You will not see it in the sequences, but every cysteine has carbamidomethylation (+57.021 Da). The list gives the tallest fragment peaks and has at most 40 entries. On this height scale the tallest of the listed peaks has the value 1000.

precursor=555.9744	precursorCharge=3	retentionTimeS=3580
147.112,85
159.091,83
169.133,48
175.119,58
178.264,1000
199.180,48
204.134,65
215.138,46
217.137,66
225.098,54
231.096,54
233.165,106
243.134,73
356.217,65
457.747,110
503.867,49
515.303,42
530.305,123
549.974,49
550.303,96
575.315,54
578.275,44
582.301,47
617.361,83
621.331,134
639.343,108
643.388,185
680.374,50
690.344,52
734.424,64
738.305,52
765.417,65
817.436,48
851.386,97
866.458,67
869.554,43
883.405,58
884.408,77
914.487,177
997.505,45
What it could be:
1. HSTLISIPHSFLWK	probable, 90%
Formula: C80H120N20O19 | Intensity explained: 29% | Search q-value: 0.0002 | Order not fixed by the main ion series: H1-S2, T3-S6, S10-W13
Fragment assignments: {"914.487": "y7", "621.331": "b6-H2O", "457.747": "y7++", "639.343": "b6", "550.303": "p-NH3+++", "147.112": "y1", "159.091": "immonium W", "734.424": "b7-H2O", "225.098": "b2", "680.374": "y5", "549.974": "p-H2O+++", "817.436": "y6", "582.301": "int. PHSFL"}
Likely also present: ELLIIGGVAAR, charge 2, m/z 556.34; its peaks: y1 175.119, b2 243.134, b3 356.217, y6 530.305, y7 643.388, y9 869.554

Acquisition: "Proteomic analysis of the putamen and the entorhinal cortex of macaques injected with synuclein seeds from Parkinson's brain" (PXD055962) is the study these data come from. The sample: organism: Papio (baboon). Proteolysis was carried out with trypsin. Acquired on Orbitrap Fusion Lumos with HCD.